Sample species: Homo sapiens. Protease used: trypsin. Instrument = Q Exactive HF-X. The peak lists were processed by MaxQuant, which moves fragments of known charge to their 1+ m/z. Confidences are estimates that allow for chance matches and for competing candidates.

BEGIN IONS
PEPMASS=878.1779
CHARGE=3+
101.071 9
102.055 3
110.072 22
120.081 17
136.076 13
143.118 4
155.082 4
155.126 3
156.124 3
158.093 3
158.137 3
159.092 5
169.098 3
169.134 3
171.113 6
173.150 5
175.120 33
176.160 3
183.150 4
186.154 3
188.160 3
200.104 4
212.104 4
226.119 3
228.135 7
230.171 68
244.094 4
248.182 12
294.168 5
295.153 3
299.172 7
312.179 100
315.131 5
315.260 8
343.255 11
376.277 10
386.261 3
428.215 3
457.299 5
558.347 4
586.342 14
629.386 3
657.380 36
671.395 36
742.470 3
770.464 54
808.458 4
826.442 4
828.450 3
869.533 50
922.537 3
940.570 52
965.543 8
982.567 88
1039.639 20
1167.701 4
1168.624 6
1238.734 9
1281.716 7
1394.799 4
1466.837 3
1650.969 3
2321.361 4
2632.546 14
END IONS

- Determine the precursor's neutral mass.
  (m/z − 1.00728) × 3 = 2631.512 Da.

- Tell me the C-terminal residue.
  That is arginine (R).

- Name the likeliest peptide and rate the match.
  (+229.16)-INEAIVAVQAIIADPK(+229.16)TDHR, confident, 99%

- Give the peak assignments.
  Imm-Q 101.071, Imm-E 102.055, Imm-H 110.072, int. VA-CO 143.118, y1-NH3 158.093, int. VA 171.113, y1 175.120, int. QA 200.104, int. VQ 228.135, intact tag 230.171, int. NE 244.094, y2-H2O 294.168, y2-NH3 295.153, int. AVQ 299.172, y2 312.179, int. NEA 315.131, a1 315.260, b1 343.255, int. NEAI 428.215, b2 457.299, a3 558.347, b3 586.342, a4 629.386, b4 657.380, int. DPK(+229.16)T 671.395, a5 742.470, b5 770.464, int. PK(+229.16)TDH 808.458, b6 869.533, b7 940.570, y6-NH3 965.543, y6 982.567, b8 1039.639, b9 1167.701, y8 1168.624, b10 1238.734, y9 1281.716, y10 1394.799, b14 1650.969, b18 2321.361

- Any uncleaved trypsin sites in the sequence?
  Yes: after K16 (1 in all).

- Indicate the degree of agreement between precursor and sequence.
  Theory gives m/z 878.1777; the error is then +0.2 ppm.